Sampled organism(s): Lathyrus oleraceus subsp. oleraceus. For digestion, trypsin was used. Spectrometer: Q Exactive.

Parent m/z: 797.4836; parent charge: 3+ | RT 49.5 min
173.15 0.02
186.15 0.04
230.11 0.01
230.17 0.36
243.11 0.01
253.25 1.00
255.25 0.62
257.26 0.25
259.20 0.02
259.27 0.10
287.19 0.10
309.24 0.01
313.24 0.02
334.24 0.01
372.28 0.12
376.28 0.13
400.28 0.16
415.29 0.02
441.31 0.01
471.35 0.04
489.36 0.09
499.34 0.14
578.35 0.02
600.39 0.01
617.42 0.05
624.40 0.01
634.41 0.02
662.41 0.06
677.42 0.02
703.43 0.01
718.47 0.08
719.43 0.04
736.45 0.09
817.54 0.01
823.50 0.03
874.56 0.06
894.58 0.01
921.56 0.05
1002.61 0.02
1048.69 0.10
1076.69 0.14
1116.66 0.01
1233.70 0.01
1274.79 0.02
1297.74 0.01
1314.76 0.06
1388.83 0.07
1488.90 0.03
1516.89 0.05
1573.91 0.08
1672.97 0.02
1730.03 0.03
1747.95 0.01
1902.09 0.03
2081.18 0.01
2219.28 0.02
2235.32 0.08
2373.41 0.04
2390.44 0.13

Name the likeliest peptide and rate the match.
(tmt)-GIVYGK(tmt)PTNQGVTQLK(tmt)
How sure: 99%
Other candidates: none close

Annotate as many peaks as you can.
230.17 whole tag, 400.28 b2, 499.34 b3, 1076.69 b6, 2390.44 p, 376.28 y1, 372.28 a2, 287.19 b1, 1048.69 a6, 489.36 y2, 1573.91 b11, 718.47 y4, 1388.83 b9, 1314.76 y10, 662.41 b4, 874.56 y6, 1516.89 b10, 617.42 y3, 471.35 a3, 719.43 b5, 1902.09 b14, 1488.90 a10, 1672.97 b12, 634.41 a4, 259.20 a1, 578.35 YGK(tmt) internal, 677.42 VYGK(tmt) internal, 1274.79 b8, 1002.61 y7, 817.54 y5, 600.39 y3-NH3, 1116.66 y8, 1297.74 y10-NH3

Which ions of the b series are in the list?
b1, b2, b3, b4, b5, b6, b8, b9, b10, b11, b12 and b14.